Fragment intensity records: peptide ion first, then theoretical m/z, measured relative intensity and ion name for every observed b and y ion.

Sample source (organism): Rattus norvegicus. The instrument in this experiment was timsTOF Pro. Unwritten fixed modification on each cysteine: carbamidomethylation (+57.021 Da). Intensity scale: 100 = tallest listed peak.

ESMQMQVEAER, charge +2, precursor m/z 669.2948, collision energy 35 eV
mass_to_charge:217.082, i:30, assignment:b2+
mass_to_charge:304.162, i:14, assignment:y2+
mass_to_charge:348.122, i:26, assignment:b3+
mass_to_charge:375.199, i:29, assignment:y3+
mass_to_charge:476.181, i:33, assignment:b4+
mass_to_charge:504.241, i:63, assignment:y4+
mass_to_charge:603.310, i:67, assignment:y5+
mass_to_charge:607.221, i:8, assignment:b5+
mass_to_charge:731.368, i:100, assignment:y6+
mass_to_charge:735.280, i:11, assignment:b6+
mass_to_charge:834.348, i:10, assignment:b7+
mass_to_charge:862.409, i:76, assignment:y7+
mass_to_charge:990.467, i:21, assignment:y8+
mass_to_charge:1121.508, i:3, assignment:y9+
mass_to_charge:1208.540, i:6, assignment:y10+

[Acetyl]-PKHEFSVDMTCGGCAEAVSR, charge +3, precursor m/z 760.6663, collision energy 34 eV
mass_to_charge:262.151, i:51, assignment:y2+
mass_to_charge:361.219, i:38, assignment:y3+
mass_to_charge:384.687, i:57, assignment:b6++
mass_to_charge:432.257, i:26, assignment:y4+
mass_to_charge:491.735, i:100, assignment:b8++
mass_to_charge:533.724, i:60, assignment:y10++
mass_to_charge:534.267, i:44, assignment:b4+
mass_to_charge:557.255, i:36, assignment:b9++
mass_to_charge:561.299, i:39, assignment:y5+
mass_to_charge:584.248, i:53, assignment:y11++
mass_to_charge:607.779, i:49, assignment:b10++
mass_to_charge:632.336, i:63, assignment:y6+
mass_to_charge:649.768, i:34, assignment:y12++
mass_to_charge:681.336, i:43, assignment:b5+
mass_to_charge:687.794, i:65, assignment:b11++
mass_to_charge:707.281, i:37, assignment:y13++
mass_to_charge:716.305, i:49, assignment:b12++
mass_to_charge:744.816, i:43, assignment:b13++
mass_to_charge:756.816, i:71, assignment:y14++
mass_to_charge:768.367, i:13, assignment:b6+
mass_to_charge:792.367, i:72, assignment:y7+
mass_to_charge:824.831, i:37, assignment:b14++
mass_to_charge:849.388, i:53, assignment:y8+
mass_to_charge:860.350, i:15, assignment:b15++
mass_to_charge:867.436, i:70, assignment:b7+
mass_to_charge:906.410, i:38, assignment:y9+
mass_to_charge:924.871, i:57, assignment:b16++
mass_to_charge:960.390, i:88, assignment:b17++
mass_to_charge:982.463, i:39, assignment:b8+
mass_to_charge:1009.924, i:20, assignment:b18++
mass_to_charge:1066.440, i:35, assignment:y10+
mass_to_charge:1113.503, i:32, assignment:b9+
mass_to_charge:1167.488, i:29, assignment:y11+
mass_to_charge:1214.551, i:29, assignment:b10+
mass_to_charge:1413.556, i:30, assignment:y13+

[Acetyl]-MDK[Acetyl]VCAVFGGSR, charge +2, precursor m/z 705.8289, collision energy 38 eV
mass_to_charge:262.151, i:88, assignment:y2+
mass_to_charge:319.172, i:70, assignment:y3+
mass_to_charge:376.194, i:43, assignment:y4+
mass_to_charge:459.191, i:78, assignment:b3+
mass_to_charge:523.262, i:100, assignment:y5+
mass_to_charge:558.259, i:74, assignment:b4+
mass_to_charge:622.331, i:98, assignment:y6+
mass_to_charge:693.368, i:47, assignment:y7+
mass_to_charge:718.290, i:43, assignment:b5+
mass_to_charge:853.398, i:90, assignment:y8+
mass_to_charge:952.467, i:60, assignment:y9+
mass_to_charge:1122.572, i:38, assignment:y10+
mass_to_charge:1237.599, i:49, assignment:y11+

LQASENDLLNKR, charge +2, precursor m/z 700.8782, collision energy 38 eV
mass_to_charge:303.214, i:52, assignment:y2+
mass_to_charge:529.262, i:81, assignment:b5+
mass_to_charge:530.341, i:81, assignment:y4+
mass_to_charge:643.425, i:59, assignment:y5+
mass_to_charge:758.452, i:12, assignment:y6+
mass_to_charge:872.495, i:96, assignment:y7+
mass_to_charge:1001.537, i:100, assignment:y8+
mass_to_charge:1088.569, i:40, assignment:y9+
mass_to_charge:1159.607, i:69, assignment:y10+

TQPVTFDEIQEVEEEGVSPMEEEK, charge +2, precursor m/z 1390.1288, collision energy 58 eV
mass_to_charge:405.198, i:76, assignment:y3+
mass_to_charge:426.235, i:100, assignment:b4+
mass_to_charge:762.334, i:100, assignment:y6+
mass_to_charge:849.366, i:56, assignment:y7+
mass_to_charge:918.420, i:53, assignment:b8+
mass_to_charge:1134.498, i:12, assignment:y10+
mass_to_charge:1516.717, i:41, assignment:b13+

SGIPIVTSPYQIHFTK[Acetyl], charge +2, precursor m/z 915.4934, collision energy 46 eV
mass_to_charge:290.171, i:29, assignment:y2+
mass_to_charge:355.198, i:17, assignment:b4+
mass_to_charge:468.282, i:30, assignment:b5+
mass_to_charge:567.350, i:14, assignment:b6+
mass_to_charge:574.298, i:100, assignment:y4+
mass_to_charge:668.398, i:29, assignment:b7+
mass_to_charge:687.382, i:32, assignment:y5+
mass_to_charge:755.430, i:16, assignment:b8+
mass_to_charge:815.441, i:19, assignment:y6+
mass_to_charge:978.504, i:18, assignment:y7+
mass_to_charge:1075.557, i:18, assignment:y8+
mass_to_charge:1162.589, i:21, assignment:y9+
mass_to_charge:1263.637, i:14, assignment:y10+
mass_to_charge:1362.705, i:18, assignment:y11+

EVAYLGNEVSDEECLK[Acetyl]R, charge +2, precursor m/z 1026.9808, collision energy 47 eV
mass_to_charge:300.155, i:76, assignment:b3+
mass_to_charge:345.224, i:60, assignment:y2+
mass_to_charge:458.309, i:92, assignment:y3+
mass_to_charge:463.219, i:100, assignment:b4+
mass_to_charge:576.303, i:72, assignment:b5+
mass_to_charge:618.339, i:75, assignment:y4+
mass_to_charge:633.324, i:61, assignment:b6+
mass_to_charge:747.367, i:82, assignment:b7+
mass_to_charge:747.382, i:78, assignment:y5+
mass_to_charge:876.410, i:83, assignment:b8+
mass_to_charge:876.424, i:47, assignment:y6+
mass_to_charge:975.478, i:65, assignment:b9+
mass_to_charge:991.451, i:9, assignment:y7+
mass_to_charge:1062.510, i:89, assignment:b10+
mass_to_charge:1078.483, i:93, assignment:y8+
mass_to_charge:1177.537, i:48, assignment:b11+
mass_to_charge:1177.552, i:68, assignment:y9+
mass_to_charge:1306.594, i:54, assignment:y10+
mass_to_charge:1420.637, i:10, assignment:y11+
mass_to_charge:1477.659, i:32, assignment:y12+
mass_to_charge:1590.743, i:41, assignment:y13+

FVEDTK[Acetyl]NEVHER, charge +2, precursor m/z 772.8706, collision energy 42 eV
mass_to_charge:247.144, i:56, assignment:b2+
mass_to_charge:304.162, i:66, assignment:y2+
mass_to_charge:441.220, i:100, assignment:y3+
mass_to_charge:491.214, i:36, assignment:b4+
mass_to_charge:540.289, i:42, assignment:y4+
mass_to_charge:592.261, i:51, assignment:b5+
mass_to_charge:669.331, i:44, assignment:y5+
mass_to_charge:783.374, i:52, assignment:y6+
mass_to_charge:876.410, i:25, assignment:b7+
mass_to_charge:953.480, i:25, assignment:y7+
mass_to_charge:1054.528, i:48, assignment:y8+
mass_to_charge:1104.521, i:29, assignment:b9+
mass_to_charge:1169.555, i:61, assignment:y9+
mass_to_charge:1298.597, i:44, assignment:y10+